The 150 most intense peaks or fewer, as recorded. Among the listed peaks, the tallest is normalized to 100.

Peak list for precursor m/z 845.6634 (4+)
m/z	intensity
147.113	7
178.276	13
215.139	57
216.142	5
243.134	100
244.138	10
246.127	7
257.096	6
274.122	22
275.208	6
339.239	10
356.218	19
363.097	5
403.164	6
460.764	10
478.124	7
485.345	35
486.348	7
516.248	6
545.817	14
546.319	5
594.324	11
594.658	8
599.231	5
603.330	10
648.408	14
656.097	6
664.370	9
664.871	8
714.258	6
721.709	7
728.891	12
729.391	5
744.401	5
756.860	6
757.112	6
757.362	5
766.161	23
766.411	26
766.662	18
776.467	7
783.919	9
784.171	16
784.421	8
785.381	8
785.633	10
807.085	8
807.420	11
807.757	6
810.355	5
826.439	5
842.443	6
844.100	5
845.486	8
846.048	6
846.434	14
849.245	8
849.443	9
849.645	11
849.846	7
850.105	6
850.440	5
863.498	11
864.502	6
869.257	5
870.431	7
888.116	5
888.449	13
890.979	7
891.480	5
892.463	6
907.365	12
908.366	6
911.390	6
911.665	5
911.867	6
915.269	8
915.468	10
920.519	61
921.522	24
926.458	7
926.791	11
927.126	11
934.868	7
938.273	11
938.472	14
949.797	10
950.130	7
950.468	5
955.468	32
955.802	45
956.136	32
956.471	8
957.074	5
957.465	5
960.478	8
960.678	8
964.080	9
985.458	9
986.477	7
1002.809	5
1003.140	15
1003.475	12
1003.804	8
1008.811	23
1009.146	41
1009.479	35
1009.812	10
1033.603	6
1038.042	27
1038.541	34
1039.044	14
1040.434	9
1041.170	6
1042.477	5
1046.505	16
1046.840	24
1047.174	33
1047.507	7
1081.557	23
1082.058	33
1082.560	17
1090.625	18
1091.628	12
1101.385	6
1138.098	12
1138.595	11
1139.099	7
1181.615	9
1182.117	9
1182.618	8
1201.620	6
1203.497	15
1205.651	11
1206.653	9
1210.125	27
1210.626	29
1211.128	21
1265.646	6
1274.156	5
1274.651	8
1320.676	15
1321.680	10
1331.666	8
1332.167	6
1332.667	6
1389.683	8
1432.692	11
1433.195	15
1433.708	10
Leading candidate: LELC(+57.02)SDDQGSLSPARETSIDDGLGSQYPLKK, 99%
Chemical formula: C142H231N39O54S; Monoisotopic mass: 3378.6249 Da; Mass error: -0.1 ppm; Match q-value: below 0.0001; From protein: Nuclear factor of activated T-cells, cytoplasmic 3 (NFATC3, Q12968); Protein positions: 355-385; Observed mass: 3378.624 Da; Order not fixed by the main ion series: L1-E2, P13-I19, P28-L29
Assignments: y1 (147.113); y2 (275.208); y4 (485.345); y5 (648.408); y6 (776.467); y7 (863.498); y8 (920.519); y8++ (460.764); y9 (1033.603); y10 (1090.625); y10++ (545.817); y11 (1205.651); y11++ (603.330); y12 (1320.676); y19++ (1038.042); y20++ (1081.557); y21++ (1138.098); y22++ (1181.615); y23++ (1210.125); y23+++ (807.085); y24++ (1274.156); y25++ (1331.666); y25+++ (888.116); y26+++ (926.458); y27++ (1432.692); y27+++ (955.468); y28+++ (1008.811); y28++++ (756.860); y29+++ (1046.505); b2 (243.134); b3 (356.218); b4 (516.248); y11-H2O++ (594.324); y24-NH3++ (1265.646); a2 (215.139); internal LC(+57.02)-CO (246.127); internal LC(+57.02) (274.122); internal PLK (339.239); internal C(+57.02)SD (363.097); internal ELC(+57.02) (403.164); internal C(+57.02)SDD (478.124); a2 M+1 (216.142); b2 M+1 (244.138); y4 M+1 (486.348); y10++ M+1 (546.319); y28++++ M+1 (757.112); y28++++ M+2 (757.362); y23+++ M+1 (807.420); y23+++ M+2 (807.757); y7 M+1 (864.502); y25+++ M+1 (888.449); y8 M+1 (921.522); y26+++ M+1 (926.791); y26+++ M+2 (927.126); y27+++ M+1 (955.802); y27+++ M+2 (956.136); y27+++ M+3 (956.471); y28+++ M+1 (1009.146); y28+++ M+2 (1009.479); y28+++ M+3 (1009.812); y19++ M+1 (1038.541); y19++ M+2 (1039.044); y29+++ M+1 (1046.840); y29+++ M+2 (1047.174); y29+++ M+3 (1047.507); y20++ M+1 (1082.058); y20++ M+2 (1082.560); y10 M+1 (1091.628); y21++ M+1 (1138.595); y21++ M+2 (1139.099); y22++ M+1 (1182.117); y22++ M+2 (1182.618); y11 M+1 (1206.653); y23++ M+1 (1210.626); y23++ M+2 (1211.128); y24++ M+1 (1274.651); y12 M+1 (1321.680); y25++ M+1 (1332.167); y25++ M+2 (1332.667); y27++ M+1 (1433.195); y27++ M+2 (1433.708)

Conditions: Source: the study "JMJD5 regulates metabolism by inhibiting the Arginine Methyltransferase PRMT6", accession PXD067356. Species in the dataset: Homo sapiens and Mus musculus. Protein cleavage by trypsin. The mass spectrometer used was Orbitrap Fusion Lumos, with HCD as the fragmentation method.